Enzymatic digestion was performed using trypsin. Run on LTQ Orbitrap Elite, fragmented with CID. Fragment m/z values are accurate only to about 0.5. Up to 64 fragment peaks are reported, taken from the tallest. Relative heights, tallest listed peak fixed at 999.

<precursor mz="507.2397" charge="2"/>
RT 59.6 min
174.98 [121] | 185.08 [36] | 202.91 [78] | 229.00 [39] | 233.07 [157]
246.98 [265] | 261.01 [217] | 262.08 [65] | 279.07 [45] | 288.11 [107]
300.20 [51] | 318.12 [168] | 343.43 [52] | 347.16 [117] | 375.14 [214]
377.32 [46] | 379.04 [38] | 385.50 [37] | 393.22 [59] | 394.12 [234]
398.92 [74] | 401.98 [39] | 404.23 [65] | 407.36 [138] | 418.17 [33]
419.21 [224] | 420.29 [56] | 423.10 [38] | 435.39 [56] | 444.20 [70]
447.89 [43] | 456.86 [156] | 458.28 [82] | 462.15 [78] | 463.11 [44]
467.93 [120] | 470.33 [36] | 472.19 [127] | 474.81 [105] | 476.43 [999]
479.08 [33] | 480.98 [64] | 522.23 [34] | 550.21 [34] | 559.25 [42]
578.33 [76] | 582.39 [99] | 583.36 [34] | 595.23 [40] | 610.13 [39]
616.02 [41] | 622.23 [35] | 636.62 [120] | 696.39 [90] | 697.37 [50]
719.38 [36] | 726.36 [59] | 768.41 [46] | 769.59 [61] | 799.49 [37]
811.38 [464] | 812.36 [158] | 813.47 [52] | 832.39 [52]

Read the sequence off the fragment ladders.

The neutral mass calculated from the precursor m/z 507.2397 and charge 2+ is 1012.465 Da.

Series: y; read from: C-terminus; start: water plus a proton (19.018):
y2 288.11: +269.09 = a gap consistent with L/I + R
y3 419.21: +131.10 = M
y4 582.39: +163.18 = Y
y5 696.39: +114.00 = N
y6 811.38: +114.99 = D
Remaining mass between the last y ion and MH+: 202.09 = a gap consistent with A + M, or C + V, or D + S, or T + T

b series, N-terminal end first, starting from the mass of a proton (1.007):
b(n) 318.12: +317.11 = a gap consistent with M + W
b(n) 595.23: +277.11 = a gap consistent with N + Y
b(n) 726.36: +131.13 = M
What is left from the last b ion to MH+ less water: 269.10 = a gap consistent with L/I + R

Together the steps give <202.09>DNYM<269.09>, with each open stretch written as its mass.

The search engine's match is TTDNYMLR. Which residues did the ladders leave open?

TT weighs 202.095, for the gap of 202.09.
LR weighs 269.185, for the gap of 269.09.
Calculated mass 1012.465 Da; observed 1012.465 Da.

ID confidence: 99%
Fragment annotation: 174.98 (y1 or a2), 185.08 (b2-H2O), 288.11 (y2), 300.20 (b3-H2O), 318.12 (b3), 419.21 (y3), 420.29 (y3 isotope), 456.86 (y7 2+), 582.39 (y4), 583.36 (y4 isotope), 595.23 (b5), 696.39 (y5), 697.37 (y5 isotope), 726.36 (b6), 811.38 (y6), 812.36 (y6 isotope)